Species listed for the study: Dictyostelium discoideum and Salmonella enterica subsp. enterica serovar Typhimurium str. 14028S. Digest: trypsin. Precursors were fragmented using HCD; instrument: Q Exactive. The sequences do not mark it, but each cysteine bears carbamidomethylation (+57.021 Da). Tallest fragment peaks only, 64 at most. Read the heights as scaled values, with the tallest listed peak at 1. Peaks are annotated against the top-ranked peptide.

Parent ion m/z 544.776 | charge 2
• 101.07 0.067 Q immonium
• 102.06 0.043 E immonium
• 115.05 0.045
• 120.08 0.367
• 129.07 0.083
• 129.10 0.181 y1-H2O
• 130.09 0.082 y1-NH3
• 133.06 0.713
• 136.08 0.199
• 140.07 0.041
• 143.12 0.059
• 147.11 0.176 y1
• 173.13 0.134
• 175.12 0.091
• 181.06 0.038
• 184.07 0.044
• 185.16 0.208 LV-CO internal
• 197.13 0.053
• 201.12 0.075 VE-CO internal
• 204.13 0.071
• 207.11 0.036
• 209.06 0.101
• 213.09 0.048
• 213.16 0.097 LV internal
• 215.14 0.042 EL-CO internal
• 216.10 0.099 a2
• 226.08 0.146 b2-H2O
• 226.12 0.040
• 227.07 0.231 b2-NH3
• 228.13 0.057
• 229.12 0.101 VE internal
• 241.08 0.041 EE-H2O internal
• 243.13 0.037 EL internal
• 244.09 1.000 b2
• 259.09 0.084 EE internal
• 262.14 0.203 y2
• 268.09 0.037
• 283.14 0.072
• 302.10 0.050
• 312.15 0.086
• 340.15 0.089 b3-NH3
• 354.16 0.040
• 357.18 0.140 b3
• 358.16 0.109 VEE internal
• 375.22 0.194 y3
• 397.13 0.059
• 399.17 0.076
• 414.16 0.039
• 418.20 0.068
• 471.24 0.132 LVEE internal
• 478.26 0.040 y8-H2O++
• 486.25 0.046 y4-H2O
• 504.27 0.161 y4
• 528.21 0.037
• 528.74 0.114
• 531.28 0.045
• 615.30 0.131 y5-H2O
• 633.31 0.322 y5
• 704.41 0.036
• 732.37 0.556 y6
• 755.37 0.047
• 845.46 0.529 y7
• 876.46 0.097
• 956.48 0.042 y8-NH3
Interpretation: DQLVEELDK
Reliability: 99%
Modified residues: none
Molecular formula: C46H77N11O19
Theoretical neutral mass: 1087.5397 Da
Cleavages seen: 7 of 8
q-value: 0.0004
Protein match: Luminal-binding protein 1 (bip1-1, Q556U6)
Neutral mass: 1087.537 Da
Order not shown by the fragments: D1-Q2